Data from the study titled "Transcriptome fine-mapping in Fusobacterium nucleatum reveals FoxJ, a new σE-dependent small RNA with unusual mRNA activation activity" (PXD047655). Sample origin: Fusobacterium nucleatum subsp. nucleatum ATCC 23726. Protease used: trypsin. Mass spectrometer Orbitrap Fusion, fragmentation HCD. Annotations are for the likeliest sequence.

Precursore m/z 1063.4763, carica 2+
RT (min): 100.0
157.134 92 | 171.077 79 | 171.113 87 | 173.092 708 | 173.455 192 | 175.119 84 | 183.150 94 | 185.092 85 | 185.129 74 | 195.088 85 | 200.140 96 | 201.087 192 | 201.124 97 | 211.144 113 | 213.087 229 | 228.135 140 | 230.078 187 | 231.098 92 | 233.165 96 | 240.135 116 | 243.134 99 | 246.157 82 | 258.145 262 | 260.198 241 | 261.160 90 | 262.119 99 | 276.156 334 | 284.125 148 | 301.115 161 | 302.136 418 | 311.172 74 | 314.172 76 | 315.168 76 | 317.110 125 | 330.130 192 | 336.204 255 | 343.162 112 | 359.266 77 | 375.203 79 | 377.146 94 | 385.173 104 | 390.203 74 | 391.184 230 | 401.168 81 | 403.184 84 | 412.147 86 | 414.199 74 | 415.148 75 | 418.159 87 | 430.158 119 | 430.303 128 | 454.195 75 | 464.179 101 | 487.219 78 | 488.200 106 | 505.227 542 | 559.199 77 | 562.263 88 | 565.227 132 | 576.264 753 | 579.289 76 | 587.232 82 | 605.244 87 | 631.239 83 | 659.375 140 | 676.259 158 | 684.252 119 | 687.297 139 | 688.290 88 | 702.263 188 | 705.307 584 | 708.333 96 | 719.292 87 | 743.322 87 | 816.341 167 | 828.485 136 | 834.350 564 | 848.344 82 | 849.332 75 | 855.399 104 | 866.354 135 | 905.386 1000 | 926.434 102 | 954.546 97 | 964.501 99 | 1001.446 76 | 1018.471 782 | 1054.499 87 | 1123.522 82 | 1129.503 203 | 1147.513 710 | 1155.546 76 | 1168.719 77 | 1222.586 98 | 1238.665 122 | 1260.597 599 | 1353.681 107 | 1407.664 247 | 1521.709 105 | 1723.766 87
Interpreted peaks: 276.16 (y2), 391.18 (y3), 505.23 (y4), 576.26 (y5), 705.31 (y6), 834.35 (y7), 905.39 (y8), 1018.47 (y9), 1147.51 (y10), 1260.60 (y11), 1407.66 (y12), 1521.71 (y13), 1723.77 (y15), 173.09 (b2), 302.14 (b3), 403.18 (b4), 605.24 (b6), 719.29 (b7), 866.35 (b8), 258.15 (y2-18), 487.22 (y4-18), 488.20 (y4-17), 687.30 (y6-18), 816.34 (y7-18), 1001.45 (y9-17), 1129.50 (y10-18), 284.13 (b3-18), 385.17 (b4-18), 587.23 (b6-18), 702.26 (b7-17), 848.34 (b8-18), 849.33 (b8-17), 157.13 (internal LA-28), 185.13 (internal LA), 201.09 (internal AE), 213.09 (internal ET-18), 230.08 (internal DN), 231.10 (internal ET), 233.17 (internal FL-28), 243.13 (internal LE), 261.16 (internal FL), 262.12 (internal NF), 301.12 (internal AND), 314.17 (internal ELA), 317.11 (internal SDN), 330.13 (internal AEE), 375.20 (internal NFL), 377.15 (internal DNF), 390.20 (internal FLE), 401.17 (internal AEEA), 418.16 (internal TSDN), 430.16 (internal EAND), 464.18 (internal SDNF)
Ranking:
  TAETSDNFLELAEEANDEK: very strong
Calculated mass: 2124.9335 Da
Precursor mass error: +2.1 ppm
Intensity explained: 71%
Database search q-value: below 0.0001
Protein: Tetratricopeptide repeat protein (HMPREF0397_0379, D5RAZ4)
Residues: 53-71
Species: Fusobacterium nucleatum
Observed mass: 2124.938 Da